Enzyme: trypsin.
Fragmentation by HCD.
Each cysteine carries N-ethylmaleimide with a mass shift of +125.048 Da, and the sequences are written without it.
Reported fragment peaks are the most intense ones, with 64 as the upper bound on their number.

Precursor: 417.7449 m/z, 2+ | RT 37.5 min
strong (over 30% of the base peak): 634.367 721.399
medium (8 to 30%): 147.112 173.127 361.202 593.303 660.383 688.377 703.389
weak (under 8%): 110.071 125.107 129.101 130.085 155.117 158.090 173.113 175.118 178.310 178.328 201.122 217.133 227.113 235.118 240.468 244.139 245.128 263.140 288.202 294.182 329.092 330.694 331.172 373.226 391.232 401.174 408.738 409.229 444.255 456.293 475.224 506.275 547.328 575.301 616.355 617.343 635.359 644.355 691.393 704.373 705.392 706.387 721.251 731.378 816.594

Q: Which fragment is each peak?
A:
129.101: y1-H2O
130.085: y1-NH3
147.112: y1
173.127: a2
201.122: b2
217.133: int PF-CO
244.139: int SR
245.128: int PF
294.182: y2
331.172: int SSR
361.202: y6++
391.232: y3
408.738: parent-H2O++
409.229: parent-NH3++
444.255: b4
547.328: y4
616.355: y5-H2O
617.343: y5-NH3
634.367: y5
660.383: a6
688.377: b6
703.389: y6-H2O
704.373: y6-NH3
721.399: y6

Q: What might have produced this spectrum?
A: LSSRPFK (99%)

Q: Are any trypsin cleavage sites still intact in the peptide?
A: Count: 0.

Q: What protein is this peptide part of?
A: Thioredoxin reductase (AAT19DRAFT_9688, A0A2T0A2V4, Rhodotorula toruloides), residues 177 to 183; the same sequence is also encoded elsewhere (other genes: 2).

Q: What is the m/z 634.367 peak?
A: Ion y5 is the peak at m/z 634.367: the last 5 residues (SRPFK), charge 1+.

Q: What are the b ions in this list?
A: b2, b4 and b6.